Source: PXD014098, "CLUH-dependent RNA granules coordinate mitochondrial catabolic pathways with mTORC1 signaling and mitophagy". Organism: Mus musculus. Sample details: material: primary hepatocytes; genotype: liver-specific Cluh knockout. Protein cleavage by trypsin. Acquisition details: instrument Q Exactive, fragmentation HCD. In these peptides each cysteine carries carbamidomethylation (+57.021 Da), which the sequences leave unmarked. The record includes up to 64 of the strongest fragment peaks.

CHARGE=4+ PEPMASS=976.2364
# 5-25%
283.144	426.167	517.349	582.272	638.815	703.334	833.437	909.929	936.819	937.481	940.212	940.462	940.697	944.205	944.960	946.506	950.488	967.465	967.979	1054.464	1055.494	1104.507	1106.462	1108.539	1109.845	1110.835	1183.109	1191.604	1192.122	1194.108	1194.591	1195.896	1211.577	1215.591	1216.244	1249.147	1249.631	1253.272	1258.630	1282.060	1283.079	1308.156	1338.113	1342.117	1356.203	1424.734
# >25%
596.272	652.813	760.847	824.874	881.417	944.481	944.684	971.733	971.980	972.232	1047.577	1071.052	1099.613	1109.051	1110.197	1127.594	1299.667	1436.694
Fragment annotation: y4 (517.349); b10^2 (596.272); b11^2 (652.813); b12^2 (703.334); b13^2 (760.847); b14^2 (824.874); b15^2 (881.417); b16^2 (909.929); b25^3 (967.465); precursor-18^4 (971.733); precursor-17^4 (971.980); precursor-17^4 isotope (972.232); b9 (1054.464); y18^2 (1071.052); y9 (1099.613); y19^2 (1127.594); y20-17^2 (1183.109); y20^2 (1191.604); y31^3 (1215.591); y21^2 (1249.147); y32^3 (1258.630); y22^2 (1299.667); b23^2 (1338.113); y23^2 (1356.203); y24^2 (1424.734)
Peptide: KEGSSHNWQHITDQIGMFCFTGLKPEQVERLTK
Confidence: probable
PTMs: only the fixed ones; Calculated mass: 3900.9040 Da; Precursor mass error: +3.2 ppm; Explained intensity: 56%; Bond coverage: 14 of 32; Taxon: Mus musculus; Neutral mass: 3900.916 Da